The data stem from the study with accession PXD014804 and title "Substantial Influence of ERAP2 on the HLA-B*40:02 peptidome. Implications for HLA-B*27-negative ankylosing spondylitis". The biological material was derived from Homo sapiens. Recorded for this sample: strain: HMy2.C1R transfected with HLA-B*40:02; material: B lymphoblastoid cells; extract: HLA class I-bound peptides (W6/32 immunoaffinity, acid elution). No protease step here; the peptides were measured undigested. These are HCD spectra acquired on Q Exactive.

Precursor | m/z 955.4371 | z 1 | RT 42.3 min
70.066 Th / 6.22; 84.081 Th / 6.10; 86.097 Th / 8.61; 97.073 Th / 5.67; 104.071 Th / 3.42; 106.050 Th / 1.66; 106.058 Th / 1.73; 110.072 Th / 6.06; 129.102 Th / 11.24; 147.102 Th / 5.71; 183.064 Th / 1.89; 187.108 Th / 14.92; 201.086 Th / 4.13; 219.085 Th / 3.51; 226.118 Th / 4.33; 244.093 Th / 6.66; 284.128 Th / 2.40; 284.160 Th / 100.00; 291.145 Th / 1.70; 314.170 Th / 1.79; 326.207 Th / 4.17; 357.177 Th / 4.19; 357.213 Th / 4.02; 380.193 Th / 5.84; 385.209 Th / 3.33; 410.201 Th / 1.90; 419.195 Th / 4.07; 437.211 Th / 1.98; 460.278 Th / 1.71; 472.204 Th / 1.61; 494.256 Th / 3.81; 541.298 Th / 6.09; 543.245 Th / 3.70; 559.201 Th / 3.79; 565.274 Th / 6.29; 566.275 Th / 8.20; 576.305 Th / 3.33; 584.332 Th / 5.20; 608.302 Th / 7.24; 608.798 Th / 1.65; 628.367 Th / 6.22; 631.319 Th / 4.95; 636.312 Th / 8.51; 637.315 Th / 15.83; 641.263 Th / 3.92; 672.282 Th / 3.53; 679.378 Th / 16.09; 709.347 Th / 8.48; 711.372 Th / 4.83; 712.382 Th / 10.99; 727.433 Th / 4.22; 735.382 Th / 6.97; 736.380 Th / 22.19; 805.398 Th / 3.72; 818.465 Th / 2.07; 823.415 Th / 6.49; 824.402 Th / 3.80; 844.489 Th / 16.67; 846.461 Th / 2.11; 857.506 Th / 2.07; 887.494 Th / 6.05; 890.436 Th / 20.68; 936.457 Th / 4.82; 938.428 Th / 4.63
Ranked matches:
1. NEIDAEPPA	98%
Calculated mass: 954.4294 Da; Error: +0.4 ppm; Intensity explained: 32%; Backbone bonds with an ion: 6 of 8; From protein: Ribosome biogenesis protein BRX1 homolog (BRIX1, Q8TDN6); Observed mass: 954.430 Da; Order not fixed by the main ion series: N1-E2, P8-A9
Assigned peaks:
70.066 P immonium
86.097 L/I immonium
187.108 y2
244.093 b2
284.160 y3
357.177 b3
472.204 b4
543.245 b5
672.282 b6